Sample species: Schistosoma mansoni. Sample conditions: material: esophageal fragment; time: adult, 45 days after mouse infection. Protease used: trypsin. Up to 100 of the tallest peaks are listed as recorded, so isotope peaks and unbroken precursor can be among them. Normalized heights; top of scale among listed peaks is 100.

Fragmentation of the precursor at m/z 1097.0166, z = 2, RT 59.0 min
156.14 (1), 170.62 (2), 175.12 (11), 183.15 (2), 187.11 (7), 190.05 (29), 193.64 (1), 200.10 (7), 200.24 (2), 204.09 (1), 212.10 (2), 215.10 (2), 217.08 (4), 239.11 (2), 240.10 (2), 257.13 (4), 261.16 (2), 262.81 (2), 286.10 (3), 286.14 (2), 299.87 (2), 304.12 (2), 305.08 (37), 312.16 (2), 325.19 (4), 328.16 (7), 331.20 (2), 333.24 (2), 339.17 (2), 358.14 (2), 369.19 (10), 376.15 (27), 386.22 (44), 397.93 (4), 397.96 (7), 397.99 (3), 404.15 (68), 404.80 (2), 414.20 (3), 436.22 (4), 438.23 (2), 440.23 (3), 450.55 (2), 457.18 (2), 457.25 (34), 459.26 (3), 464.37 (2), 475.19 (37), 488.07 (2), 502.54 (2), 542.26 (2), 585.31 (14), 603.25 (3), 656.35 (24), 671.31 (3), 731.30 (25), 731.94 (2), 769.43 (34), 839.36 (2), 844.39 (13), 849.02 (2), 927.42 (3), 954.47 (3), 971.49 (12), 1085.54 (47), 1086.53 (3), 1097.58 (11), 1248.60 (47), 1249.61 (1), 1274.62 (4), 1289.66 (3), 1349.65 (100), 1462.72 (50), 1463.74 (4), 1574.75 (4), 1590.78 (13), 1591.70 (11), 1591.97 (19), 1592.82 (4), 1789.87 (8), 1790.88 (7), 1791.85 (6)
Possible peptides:
- [+42.0106]-M[+15.9949]DVAQQITYNSDLAQAPNR 99%
Formula: C91H145N27O34S; Calculated mass: 2192.0168 Da; Mass error: +0.8 ppm; Matched intensity: 85%; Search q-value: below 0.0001; From protein: Putative guanine nucleotide-binding protein beta 1, 4 (G protein beta1, 4) (G4VTR5); Species: Schistosoma mansoni; Observed mass: 2192.019 Da; Residues whose order the peaks leave open: S11-D12, P17-N18
Fragment matches:
y1: 175.12
y3: 386.22
y4: 457.25
y5: 585.31
y6: 656.35
y7: 769.43
y9: 971.49
y10: 1085.54
y11: 1248.60
y12: 1349.65
y13: 1462.72
y14: 1590.78
y16: 1789.87
b1: 190.05
b2: 305.08
b3: 404.15
b4: 475.19
b5: 603.25
b6: 731.30
b7: 844.39
y3-NH3: 369.19
y9-NH3: 954.47
b4-H2O: 457.18
b8-H2O: 927.42
b14-NH3: 1591.70
a3: 376.15
internal-DV-CO: 187.11
internal-AQ: 200.10
internal-PN: 212.10
internal-DV: 215.10
internal-QQ: 257.13
internal-DVA: 286.14
internal-AQQ: 328.16
internal-DVAQ: 414.20
y10 M+1: 1086.53
y11 M+1: 1249.61
y13 M+1: 1463.74
y16 M+1: 1790.88